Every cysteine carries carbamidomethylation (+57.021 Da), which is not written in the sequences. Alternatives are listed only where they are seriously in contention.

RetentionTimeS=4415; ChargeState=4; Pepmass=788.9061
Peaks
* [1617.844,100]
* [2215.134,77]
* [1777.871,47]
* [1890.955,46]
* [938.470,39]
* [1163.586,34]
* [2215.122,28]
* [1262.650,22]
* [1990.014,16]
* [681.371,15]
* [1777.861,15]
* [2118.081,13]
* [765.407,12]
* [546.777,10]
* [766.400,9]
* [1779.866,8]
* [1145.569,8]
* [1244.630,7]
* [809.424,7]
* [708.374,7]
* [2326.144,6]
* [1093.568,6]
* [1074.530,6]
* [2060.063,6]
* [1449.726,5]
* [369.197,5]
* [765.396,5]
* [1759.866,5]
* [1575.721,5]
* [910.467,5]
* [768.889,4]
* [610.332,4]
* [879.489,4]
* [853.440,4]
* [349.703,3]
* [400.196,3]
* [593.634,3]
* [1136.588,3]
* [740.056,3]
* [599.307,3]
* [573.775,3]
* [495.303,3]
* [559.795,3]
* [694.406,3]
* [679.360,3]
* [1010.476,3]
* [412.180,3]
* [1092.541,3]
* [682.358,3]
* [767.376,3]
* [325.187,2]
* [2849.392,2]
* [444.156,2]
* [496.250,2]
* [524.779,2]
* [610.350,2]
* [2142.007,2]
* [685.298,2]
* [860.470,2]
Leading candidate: DGARPLAQEPGAVLCPADGAISQLGPIEHGR (99%)
Molecular formula: C134H218N42O44S | Intensity explained: 74% | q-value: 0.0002 | Observed mass: 3151.595 Da | Order taken from the database: D1-R4, P5-L6, P16-A17, D18-I21, S22-L24, P26-E28, H29-R31
Explained peaks: PGAV internal at 325.187 | y(3) at 369.197 | b(4) at 400.196 | QEPG internal at 412.180 | CPAD internal at 444.156 | b(11)++ at 546.777 | b(12)-NH3++ at 573.775 | b(6) at 610.332 | b(14)-H2O++ at 679.360 | b(7) at 681.371 | y(6) at 708.374 | y(7) at 765.396 | b(8) at 809.424 | y(8)-H2O at 860.470 | b(9) at 938.470 | b(11)-H2O at 1074.530 | b(11) at 1092.541 | y(10) at 1093.568 | b(12)-H2O at 1145.569 | b(12) at 1163.586 | b(13)-H2O at 1244.630 | b(13) at 1262.650 | y(14) at 1449.726 | y(16) at 1617.844 | y(17)-H2O at 1759.866 | y(17) at 1777.861 | y(18) at 1890.955 | y(19) at 1990.014 | b(21) at 2060.063 | y(21) at 2118.081 | y(22) at 2215.134 | y(23)-H2O at 2326.144

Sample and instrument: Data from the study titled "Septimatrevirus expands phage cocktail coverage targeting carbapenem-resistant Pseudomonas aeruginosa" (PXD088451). Digest: trypsin. Spectra were acquired on timsTOF HT.